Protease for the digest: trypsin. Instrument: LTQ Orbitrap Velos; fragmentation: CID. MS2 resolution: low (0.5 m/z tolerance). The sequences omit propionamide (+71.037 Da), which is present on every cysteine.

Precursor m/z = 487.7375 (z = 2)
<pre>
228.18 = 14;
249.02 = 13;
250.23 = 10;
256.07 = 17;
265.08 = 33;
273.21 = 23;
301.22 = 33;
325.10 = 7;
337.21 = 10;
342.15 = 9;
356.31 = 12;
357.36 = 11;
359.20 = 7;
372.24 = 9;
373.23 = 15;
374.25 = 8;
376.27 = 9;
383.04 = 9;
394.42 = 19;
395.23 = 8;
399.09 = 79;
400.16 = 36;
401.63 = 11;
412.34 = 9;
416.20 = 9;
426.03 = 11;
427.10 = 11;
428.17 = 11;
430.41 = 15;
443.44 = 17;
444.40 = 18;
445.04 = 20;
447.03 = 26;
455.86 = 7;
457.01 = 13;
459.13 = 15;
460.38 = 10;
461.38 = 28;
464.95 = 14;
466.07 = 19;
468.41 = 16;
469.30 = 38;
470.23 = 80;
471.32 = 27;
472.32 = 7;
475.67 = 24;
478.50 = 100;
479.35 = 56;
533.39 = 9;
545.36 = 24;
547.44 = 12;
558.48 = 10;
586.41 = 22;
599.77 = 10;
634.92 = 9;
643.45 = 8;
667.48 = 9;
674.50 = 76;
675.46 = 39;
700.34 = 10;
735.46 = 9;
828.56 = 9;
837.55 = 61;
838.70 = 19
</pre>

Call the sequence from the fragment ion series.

The precursor appears at m/z 487.7375 with charge 2+; its neutral mass is 973.460 Da.

From a start of water plus a proton (19.018), the y ions read from the C-terminal end:
y ion 545.36: +526.34 = a gap that this step does not resolve
y ion 674.50: +129.14 = E
y ion 837.55: +163.05 = Y
The gap from the last y ion to the whole peptide (MH+) is 136.92, which corresponds to H

Here is the b series, read from the N-terminus and starting from a proton (1.007):
b2 301.22: +300.21 = perhaps H + Y, or N + W (order unknown)
b3 430.41: +129.19 = E
b ion 586.41: +156.00 = perhaps R, or G + V (order unknown)
b ion 700.34: +113.93 = N
b ion 828.56: +128.22 = K/Q
Gap between the last b ion and the whole peptide (MH+, less water): 127.90 = K/Q

Reading, N- to C-terminus: HYE[156.00]N(K/Q)(K/Q) (unresolved stretches are given as masses).

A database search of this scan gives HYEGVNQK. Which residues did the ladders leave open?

GV weighs 156.090, for the gap of 156.00.
Its calculated mass is 973.462 Da, and the precursor gives 973.460.

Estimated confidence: fairly high
Fragment ions:
* 273.21 = a2
* 301.22 = b2
* 412.34 = b3-H2O
* 430.41 = b3
* 469.30 = b4-H2O
* 478.50 = p-H2O(2+)
* 545.36 = y5
* 586.41 = b5
* 674.50 = y6
* 675.46 = y6 M+1
* 700.34 = b6
* 828.56 = b7
* 837.55 = y7
* 838.70 = y7 M+1